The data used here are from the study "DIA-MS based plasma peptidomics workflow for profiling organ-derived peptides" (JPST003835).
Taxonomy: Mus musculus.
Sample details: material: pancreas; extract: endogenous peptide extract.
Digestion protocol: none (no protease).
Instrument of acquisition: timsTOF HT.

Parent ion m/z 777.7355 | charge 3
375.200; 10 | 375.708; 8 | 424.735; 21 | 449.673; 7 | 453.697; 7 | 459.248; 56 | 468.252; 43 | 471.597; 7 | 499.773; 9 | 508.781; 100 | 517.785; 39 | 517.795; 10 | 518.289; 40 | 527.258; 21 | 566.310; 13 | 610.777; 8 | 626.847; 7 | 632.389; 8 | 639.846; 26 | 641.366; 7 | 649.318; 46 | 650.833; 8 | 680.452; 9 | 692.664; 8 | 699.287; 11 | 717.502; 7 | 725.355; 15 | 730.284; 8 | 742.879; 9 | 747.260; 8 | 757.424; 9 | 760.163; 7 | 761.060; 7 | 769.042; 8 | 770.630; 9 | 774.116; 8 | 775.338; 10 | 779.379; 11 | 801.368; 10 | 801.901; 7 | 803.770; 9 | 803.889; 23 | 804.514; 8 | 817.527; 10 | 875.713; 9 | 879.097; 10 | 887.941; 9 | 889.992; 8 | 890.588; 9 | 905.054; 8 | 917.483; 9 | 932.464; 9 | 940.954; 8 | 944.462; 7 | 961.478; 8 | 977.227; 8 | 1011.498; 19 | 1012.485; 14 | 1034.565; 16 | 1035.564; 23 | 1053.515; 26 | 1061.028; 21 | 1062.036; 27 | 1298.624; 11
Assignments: 375.200 (b8++), 424.735 (b9++), 459.248 (b10-H2O++), 468.252 (b10++), 508.781 (b11-H2O++), 517.785 (b11++), 518.289 (b11++ isotope), 527.258 (y9++), 566.310 (b12++), 639.846 (b13++), 649.318 (y11++), 917.483 (b10-H2O+), 932.464 (y17++), 1011.498 (y19++), 1034.565 (b11+), 1053.515 (y9+), 1061.028 (y20++)
Ranking: {"PLVTGSGHVSVPFPDTYEITKS": 0.90}
Mods: none | Molecular formula: C106H163N25O34 | Theoretical neutral mass: 2330.1794 Da | Share of listed intensity explained: 53% | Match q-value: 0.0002 | Protein: Signal peptidase complex subunit 3 (Spcs3, Q6ZWQ7) | Location: 158-179 | Organism: Mus musculus | Measured neutral mass: 2330.185 Da | Order not fixed by the main ion series: P1-L2, T4-G5, S6-H8, P14-S22